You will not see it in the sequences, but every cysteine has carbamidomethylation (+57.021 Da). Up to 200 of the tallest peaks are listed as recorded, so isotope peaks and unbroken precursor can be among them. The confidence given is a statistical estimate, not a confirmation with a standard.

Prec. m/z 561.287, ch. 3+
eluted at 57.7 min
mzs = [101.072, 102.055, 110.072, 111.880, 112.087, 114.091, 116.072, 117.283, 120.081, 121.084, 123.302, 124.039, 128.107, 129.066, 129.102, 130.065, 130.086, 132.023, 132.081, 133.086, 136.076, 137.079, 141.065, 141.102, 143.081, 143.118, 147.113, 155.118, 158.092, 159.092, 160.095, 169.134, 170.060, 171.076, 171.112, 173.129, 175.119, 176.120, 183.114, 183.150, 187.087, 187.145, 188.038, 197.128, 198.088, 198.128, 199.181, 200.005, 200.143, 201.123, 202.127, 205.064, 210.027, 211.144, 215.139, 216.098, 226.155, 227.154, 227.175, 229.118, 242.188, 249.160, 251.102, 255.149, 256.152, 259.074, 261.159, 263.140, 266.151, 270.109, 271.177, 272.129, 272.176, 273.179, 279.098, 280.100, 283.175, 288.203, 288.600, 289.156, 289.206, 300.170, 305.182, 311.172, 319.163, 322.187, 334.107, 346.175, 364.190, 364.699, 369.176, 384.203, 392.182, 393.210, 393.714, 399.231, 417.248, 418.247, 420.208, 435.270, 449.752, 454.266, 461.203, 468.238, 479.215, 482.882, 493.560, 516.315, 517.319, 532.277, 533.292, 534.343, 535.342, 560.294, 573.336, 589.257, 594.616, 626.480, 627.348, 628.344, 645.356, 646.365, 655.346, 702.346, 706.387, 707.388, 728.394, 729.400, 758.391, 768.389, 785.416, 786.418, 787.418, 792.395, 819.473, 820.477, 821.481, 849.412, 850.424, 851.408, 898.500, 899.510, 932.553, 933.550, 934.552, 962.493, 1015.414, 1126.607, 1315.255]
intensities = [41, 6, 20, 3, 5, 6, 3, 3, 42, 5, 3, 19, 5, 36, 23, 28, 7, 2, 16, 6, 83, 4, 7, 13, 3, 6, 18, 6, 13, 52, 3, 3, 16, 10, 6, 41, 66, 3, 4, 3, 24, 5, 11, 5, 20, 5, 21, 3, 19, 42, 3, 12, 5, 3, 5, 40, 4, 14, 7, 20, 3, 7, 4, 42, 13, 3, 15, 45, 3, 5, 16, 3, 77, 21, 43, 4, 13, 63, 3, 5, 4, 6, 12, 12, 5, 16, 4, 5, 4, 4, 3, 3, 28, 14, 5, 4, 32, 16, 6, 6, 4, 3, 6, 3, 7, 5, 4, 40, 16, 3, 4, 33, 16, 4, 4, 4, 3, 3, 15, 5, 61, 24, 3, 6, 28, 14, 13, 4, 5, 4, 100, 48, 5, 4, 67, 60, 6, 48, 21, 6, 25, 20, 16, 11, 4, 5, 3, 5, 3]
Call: GASLYDLLGM[Oxidation]EVELR, 0.99
Modifications: oxidation on M10
Share of listed intensity explained: 42%
Protein: Clusterin-associated protein 1 (CLUAP1, Q96AJ1)
Residues: 151-165
Species: Homo sapiens
Residues the ladder does not order: G1-A2, L4-L7
Assigned peaks: 101.072 (a2), 102.055 (imm(E)), 112.087 (imm(R-NH3)), 129.066 (b2), 136.076 (imm(Y)), 137.079 (imm(Y) isotope), 158.092 (y1-NH3), 175.119 (y1), 198.088 (b3-H2O), 216.098 (b3), 271.177 (y2-NH3), 288.203 (y2), 289.206 (y2 isotope), 311.172 (b4-H2O), 334.107 (int. GM[Oxidation]E), 346.175 (int. SLY-H2O), 364.190 (int. SLY), 392.182 (int. LYD), 399.231 (y3-H2O), 417.248 (y3), 418.247 (y3 isotope), 479.215 (int. SLYD), 516.315 (y4), 517.319 (y4 isotope), 589.257 (b6-H2O), 627.348 (y5-H2O), 645.356 (y5), 646.365 (y5 isotope), 702.346 (b7-H2O), 728.394 (y6-CH4SO), 729.400 (y6-CH4SO isotope), 768.389 (y13-H2O^2+), 785.416 (y7-CH4SO), 786.418 (y7-CH4SO isotope), 787.418 (y7-CH4SO 2nd isotope), 792.395 (y6), 849.412 (y7), 898.500 (y8-CH4SO), 899.510 (y8-CH4SO isotope), 962.493 (y8), 1126.607 (y10-CH4SO)

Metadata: The sample is from Homo sapiens. Protein cleavage by trypsin. The method of fragmentation was HCD.